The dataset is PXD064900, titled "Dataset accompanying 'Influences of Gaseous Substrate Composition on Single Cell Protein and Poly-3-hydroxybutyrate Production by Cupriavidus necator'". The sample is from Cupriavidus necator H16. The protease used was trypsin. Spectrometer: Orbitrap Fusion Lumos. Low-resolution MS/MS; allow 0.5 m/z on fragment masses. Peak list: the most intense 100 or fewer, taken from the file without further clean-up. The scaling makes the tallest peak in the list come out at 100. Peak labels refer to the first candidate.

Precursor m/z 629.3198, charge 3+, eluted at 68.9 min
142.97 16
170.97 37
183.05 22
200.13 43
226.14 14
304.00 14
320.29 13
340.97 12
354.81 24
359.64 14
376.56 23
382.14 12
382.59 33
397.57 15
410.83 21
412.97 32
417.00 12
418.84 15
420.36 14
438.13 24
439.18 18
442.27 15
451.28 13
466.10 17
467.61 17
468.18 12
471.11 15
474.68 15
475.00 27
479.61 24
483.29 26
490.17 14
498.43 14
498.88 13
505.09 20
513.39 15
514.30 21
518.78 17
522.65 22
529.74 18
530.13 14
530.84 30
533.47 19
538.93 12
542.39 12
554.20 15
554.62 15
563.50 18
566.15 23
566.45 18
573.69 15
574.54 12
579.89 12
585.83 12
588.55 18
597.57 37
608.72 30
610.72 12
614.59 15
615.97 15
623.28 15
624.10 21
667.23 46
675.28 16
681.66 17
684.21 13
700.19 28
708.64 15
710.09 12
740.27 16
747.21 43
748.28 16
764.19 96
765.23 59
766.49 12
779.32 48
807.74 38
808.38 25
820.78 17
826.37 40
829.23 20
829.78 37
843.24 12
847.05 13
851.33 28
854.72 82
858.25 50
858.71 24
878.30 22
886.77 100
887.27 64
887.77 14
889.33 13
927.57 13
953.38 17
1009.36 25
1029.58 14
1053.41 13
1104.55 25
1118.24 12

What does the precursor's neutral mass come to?
1884.938 Da [(m/z − 1.00728) × 3].

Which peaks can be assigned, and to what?
ion	m/z
y2	304.00
y3	451.28
y5	667.23
y6	764.19
y6^2	382.59
y13^2	779.32
y14^2	807.74
y15^2	858.25
y16^2	886.77
b2	170.97
a2	142.97
y6 13C	765.23

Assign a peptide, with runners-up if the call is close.
1. IGTGPVRVINDPSEM(+15.99)ER, 0.99

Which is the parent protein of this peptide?
Phosphoenolpyruvate synthase (ppsA, Q0KA33), residues 372 to 388.

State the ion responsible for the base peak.
It is y16^2 at m/z 886.77: the last 16 residues (GTGPVRVINDPSEMER), charge 2+.